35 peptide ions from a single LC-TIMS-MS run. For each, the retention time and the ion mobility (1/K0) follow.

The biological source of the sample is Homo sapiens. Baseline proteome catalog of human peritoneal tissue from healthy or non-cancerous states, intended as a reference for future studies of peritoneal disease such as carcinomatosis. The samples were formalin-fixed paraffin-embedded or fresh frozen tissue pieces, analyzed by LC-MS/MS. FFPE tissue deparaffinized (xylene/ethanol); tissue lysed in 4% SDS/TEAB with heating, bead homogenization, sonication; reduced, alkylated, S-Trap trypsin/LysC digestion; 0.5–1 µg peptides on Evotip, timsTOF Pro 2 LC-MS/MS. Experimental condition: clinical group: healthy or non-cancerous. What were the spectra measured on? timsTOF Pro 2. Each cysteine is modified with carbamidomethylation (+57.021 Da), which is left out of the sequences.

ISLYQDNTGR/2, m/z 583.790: 28.6 min, 1/K0 0.880
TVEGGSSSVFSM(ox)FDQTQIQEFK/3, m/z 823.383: 70.8 min, 1/K0 0.988
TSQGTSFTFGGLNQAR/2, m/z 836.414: 52.3 min, 1/K0 1.054
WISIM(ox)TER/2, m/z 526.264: 41.5 min, 1/K0 0.847
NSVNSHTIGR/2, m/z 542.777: 8.4 min, 1/K0 0.869
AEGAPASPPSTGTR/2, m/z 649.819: 13.7 min, 1/K0 0.910
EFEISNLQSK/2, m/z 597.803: 44.2 min, 1/K0 0.898
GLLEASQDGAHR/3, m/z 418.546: 19.5 min, 1/K0 0.724
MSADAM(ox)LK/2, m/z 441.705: 15.5 min, 1/K0 0.781
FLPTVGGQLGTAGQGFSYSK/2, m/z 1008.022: 63.4 min, 1/K0 1.169
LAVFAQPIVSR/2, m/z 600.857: 53.3 min, 1/K0 0.898
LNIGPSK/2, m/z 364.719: 18.1 min, 1/K0 0.736
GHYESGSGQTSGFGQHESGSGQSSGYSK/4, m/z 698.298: 14.7 min, 1/K0 0.909
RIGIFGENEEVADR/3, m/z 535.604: 41.0 min, 1/K0 0.803
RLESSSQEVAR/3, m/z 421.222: 8.3 min, 1/K0 0.749
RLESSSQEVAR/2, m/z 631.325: 8.3 min, 1/K0 0.958
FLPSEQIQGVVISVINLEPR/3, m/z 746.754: 86.6 min, 1/K0 1.024
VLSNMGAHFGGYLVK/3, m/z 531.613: 52.3 min, 1/K0 0.823
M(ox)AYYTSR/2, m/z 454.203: 12.8 min, 1/K0 0.787
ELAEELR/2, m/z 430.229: 25.8 min, 1/K0 0.814
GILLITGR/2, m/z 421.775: 50.5 min, 1/K0 0.789
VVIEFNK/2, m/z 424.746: 34.9 min, 1/K0 0.763
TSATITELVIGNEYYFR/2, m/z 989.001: 78.1 min, 1/K0 1.179
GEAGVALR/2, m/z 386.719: 15.9 min, 1/K0 0.750
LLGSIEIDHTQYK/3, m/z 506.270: 45.2 min, 1/K0 0.767
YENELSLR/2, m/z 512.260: 24.6 min, 1/K0 0.870
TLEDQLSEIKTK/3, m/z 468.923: 46.6 min, 1/K0 0.772
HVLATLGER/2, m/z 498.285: 19.4 min, 1/K0 0.856
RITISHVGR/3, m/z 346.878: 11.8 min, 1/K0 0.715
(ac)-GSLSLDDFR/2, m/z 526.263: 41.4 min, 1/K0 0.846
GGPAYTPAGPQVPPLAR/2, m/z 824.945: 46.1 min, 1/K0 1.058
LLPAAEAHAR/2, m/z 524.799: 14.5 min, 1/K0 0.899
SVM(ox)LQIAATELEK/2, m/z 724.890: 55.3 min, 1/K0 1.039
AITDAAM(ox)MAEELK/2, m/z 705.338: 56.2 min, 1/K0 0.965
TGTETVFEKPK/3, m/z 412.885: 18.0 min, 1/K0 0.714